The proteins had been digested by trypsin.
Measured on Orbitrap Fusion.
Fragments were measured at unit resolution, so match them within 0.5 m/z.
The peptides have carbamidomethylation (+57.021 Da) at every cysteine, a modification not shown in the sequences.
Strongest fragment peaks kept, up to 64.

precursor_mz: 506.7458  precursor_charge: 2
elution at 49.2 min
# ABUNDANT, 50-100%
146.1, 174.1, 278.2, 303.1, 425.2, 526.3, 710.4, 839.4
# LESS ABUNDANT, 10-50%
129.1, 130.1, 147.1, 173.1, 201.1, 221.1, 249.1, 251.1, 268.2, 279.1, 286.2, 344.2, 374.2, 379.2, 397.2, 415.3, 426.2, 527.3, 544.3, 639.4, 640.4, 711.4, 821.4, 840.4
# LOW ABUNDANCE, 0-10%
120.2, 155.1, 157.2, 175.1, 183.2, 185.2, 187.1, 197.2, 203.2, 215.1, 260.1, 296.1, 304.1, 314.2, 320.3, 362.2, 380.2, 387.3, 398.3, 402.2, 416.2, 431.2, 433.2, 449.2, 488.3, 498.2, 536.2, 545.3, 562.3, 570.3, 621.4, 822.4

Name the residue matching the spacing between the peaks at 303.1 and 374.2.
gap=71.1; residue=alanine (A); residue mass=71.0

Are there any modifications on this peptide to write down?
Yes, acetylation on the N-terminus.

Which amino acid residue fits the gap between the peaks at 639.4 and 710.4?
Gap of 71.0 observed, consistent with residue mass 71.0 for alanine (A).

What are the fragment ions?
imm F = 120.2, y1-H2O = 129.1, y1-NH3 = 130.1, a1 = 146.1, y1 = 147.1, b1 = 174.1, y2-H2O = 260.1, y2 = 278.2, b2 = 303.1, y5++ = 320.3, b3 = 374.2, y3 = 425.2, y3 iso1 = 426.2, y4 = 526.3, y4 iso1 = 527.3, b5-H2O = 570.3, y5-H2O = 621.4, y5 = 639.4, y5 iso1 = 640.4, y6 = 710.4, y6 iso1 = 711.4, y7-H2O = 821.4, y7 = 839.4, y7 iso1 = 840.4

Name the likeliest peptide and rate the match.
1. (+42.01)-MEALTFMK (99%)

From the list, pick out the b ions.
b1, b2 and b3.

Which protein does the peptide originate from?
Membrane-associated kinase regulator 5 (MAKR5, Q9FLX4), residues 1 to 8 (other genes whose proteins hold it: 2).

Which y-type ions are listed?
y1, y2, y3, y4, y5, y6 and y7.